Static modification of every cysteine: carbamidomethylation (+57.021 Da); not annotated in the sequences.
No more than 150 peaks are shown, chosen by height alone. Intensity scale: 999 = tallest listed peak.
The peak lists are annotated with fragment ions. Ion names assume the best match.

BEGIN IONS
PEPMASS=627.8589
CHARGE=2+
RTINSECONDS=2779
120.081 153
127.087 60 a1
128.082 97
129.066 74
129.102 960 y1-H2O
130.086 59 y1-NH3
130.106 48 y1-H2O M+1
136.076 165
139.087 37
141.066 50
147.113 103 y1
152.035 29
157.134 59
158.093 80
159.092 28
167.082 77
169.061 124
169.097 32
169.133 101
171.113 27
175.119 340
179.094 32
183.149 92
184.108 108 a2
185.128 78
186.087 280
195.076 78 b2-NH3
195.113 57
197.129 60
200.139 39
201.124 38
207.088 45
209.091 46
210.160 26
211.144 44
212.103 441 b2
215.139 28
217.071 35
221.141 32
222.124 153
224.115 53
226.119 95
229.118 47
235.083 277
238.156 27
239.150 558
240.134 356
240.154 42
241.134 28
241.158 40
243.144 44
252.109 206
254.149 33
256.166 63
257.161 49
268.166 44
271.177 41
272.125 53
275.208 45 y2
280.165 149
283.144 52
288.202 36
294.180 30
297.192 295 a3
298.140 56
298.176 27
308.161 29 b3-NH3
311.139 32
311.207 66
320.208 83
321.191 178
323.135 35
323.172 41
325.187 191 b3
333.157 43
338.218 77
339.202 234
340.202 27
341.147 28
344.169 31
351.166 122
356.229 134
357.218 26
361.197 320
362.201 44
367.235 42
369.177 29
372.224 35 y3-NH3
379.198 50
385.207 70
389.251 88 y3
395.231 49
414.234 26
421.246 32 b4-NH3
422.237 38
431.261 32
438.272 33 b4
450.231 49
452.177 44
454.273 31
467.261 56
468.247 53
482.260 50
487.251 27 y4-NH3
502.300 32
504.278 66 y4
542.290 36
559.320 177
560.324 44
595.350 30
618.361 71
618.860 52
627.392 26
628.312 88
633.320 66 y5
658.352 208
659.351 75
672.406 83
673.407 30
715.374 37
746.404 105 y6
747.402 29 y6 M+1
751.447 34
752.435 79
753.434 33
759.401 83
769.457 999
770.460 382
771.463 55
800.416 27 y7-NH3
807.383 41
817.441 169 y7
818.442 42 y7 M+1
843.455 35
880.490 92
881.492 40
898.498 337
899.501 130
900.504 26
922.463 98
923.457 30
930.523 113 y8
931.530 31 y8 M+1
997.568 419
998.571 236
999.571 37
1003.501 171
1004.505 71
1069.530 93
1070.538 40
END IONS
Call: (+26)-QGIIALEDNKK
Certainty: high, 85%
PTMs: an acetaldehyde adduct on the N-terminus | Backbone bonds with an ion: 9 of 10 | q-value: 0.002 | Organism: Treponema denticola

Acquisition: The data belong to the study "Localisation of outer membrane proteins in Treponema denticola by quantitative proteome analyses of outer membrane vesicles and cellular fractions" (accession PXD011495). This sample is of Treponema denticola ATCC 35405 origin. Recorded for this sample: strain: ATCC 35405. Protein cleavage by trypsin. Measurements were performed with Q Exactive as the instrument.